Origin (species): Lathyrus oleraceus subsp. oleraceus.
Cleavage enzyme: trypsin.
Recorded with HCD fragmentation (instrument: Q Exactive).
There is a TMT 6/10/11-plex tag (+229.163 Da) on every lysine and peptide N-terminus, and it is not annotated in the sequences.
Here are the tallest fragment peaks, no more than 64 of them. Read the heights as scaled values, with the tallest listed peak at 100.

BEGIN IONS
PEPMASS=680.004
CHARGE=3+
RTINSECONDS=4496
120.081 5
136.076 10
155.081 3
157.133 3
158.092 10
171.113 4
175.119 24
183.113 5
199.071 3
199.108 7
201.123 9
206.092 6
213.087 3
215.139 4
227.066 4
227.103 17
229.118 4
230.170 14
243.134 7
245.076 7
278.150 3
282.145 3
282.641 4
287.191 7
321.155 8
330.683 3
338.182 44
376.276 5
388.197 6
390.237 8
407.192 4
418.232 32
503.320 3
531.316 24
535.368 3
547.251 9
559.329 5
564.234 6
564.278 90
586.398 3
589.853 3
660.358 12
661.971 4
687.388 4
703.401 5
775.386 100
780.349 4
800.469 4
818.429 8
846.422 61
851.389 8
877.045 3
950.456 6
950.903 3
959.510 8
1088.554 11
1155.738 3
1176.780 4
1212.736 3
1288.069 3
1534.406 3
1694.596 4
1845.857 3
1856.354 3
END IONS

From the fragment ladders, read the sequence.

From precursor m/z 680.004 and charge 3+, the neutral mass comes to 2036.990 Da.

y ladder from the C-terminus, baseline water + proton = 19.018:
y1 175.119: +156.101 = R
y2 338.182: +163.063 = Y
y4 564.278: +226.096 = a gap, perhaps E + P
y6 780.349: +216.071 = a gap, perhaps D + T, or E + S
y7 851.389: +71.040 = A
y8 950.456: +99.067 = V
From the end of the y ladder to the whole peptide (MH+): 1087.54 = an unassigned stretch

b fragments, read from the N-terminus, starting with one proton (1.007):
b1 287.191: +286.184 = G with the terminal +229.16
b2 418.232: +131.041 = M
b3 531.316: +113.084 = L/I
b4 660.358: +129.042 = E
b5 775.386: +115.028 = D
b6 846.422: +71.036 = A
b7 959.510: +113.088 = L/I
b8 1088.554: +129.044 = E

Putting the steps together: GMLEDALEVA<216.071><226.096>YR. This is not a full sequence. Read L as L or I.

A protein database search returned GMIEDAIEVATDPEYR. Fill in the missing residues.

TD weighs 216.075, for the gap of 216.071.
PE weighs 226.095, for the gap of 226.096.
The whole peptide comes to 2036.993 Da, against 2036.990 measured.

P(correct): 99%
Peaks accounted for:
b5	775.386
y4	564.278
b6	846.422
y2	338.182
b2	418.232
b3	531.316
y1	175.119
internal-PE	227.103
tag ion	230.170
b4	660.358
b8	1088.554
Y immonium	136.076
y1-NH3	158.092
y4-NH3	547.251
internal-EV-CO	201.123
a6	818.429
y7	851.389
b7	959.510
y2-NH3	321.155
a2	390.237
internal-ED	245.076
internal-IE	243.134
b1	287.191
internal-PE-CO	199.108
y8	950.456
internal-ED-H2O	227.066
internal-VA	171.113
y6	780.349
internal-EV	229.118
y4^2+	282.641
internal-IE-CO	215.139
internal-DP	213.087
a3	503.320